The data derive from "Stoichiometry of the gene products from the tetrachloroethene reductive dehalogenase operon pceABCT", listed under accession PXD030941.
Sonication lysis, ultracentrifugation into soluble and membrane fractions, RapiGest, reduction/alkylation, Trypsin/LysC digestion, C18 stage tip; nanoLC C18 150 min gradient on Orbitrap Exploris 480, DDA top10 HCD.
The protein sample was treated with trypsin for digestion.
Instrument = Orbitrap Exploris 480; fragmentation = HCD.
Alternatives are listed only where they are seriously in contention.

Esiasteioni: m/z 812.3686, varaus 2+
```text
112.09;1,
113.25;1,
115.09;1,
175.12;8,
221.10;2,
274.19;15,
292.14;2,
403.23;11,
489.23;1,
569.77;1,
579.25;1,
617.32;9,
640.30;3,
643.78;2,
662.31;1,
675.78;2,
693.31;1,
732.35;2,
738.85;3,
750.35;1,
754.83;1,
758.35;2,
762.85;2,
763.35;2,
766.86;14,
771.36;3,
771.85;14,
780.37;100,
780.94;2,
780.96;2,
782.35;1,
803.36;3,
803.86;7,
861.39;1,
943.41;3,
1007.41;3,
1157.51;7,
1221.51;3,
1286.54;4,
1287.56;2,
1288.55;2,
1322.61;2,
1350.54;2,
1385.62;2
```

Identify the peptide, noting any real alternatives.
1. M[Oxidation]HANHREDVDEVR (confidence 0.99)

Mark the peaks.
175.12 [y1+], 274.19 [y2+], 403.23 [y3+], 617.32 [y5+], 732.35 [y6+], 861.39 [y7+], 738.85 [y12++], 763.35 [b6+], 1007.41 [b8+], 1221.51 [b10+], 1350.54 [b11+], 675.78 [b11++], 1322.61 [y11-NH3+], 221.10 [b2-CH4SO+], 292.14 [b3-CH4SO+], 943.41 [b8-CH4SO+], 1157.51 [b10-CH4SO+], 1385.62 [b12-CH4SO+], 780.37 [parent-CH4SO++], 803.36 [parent-H2O++], 803.86 [parent-NH3++], 112.09 [imm. R-NH3]

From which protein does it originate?
Elongation factor G (fusA, A0A857DG05), residues 357 to 369.

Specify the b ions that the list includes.
b6, b8, b10 and b11.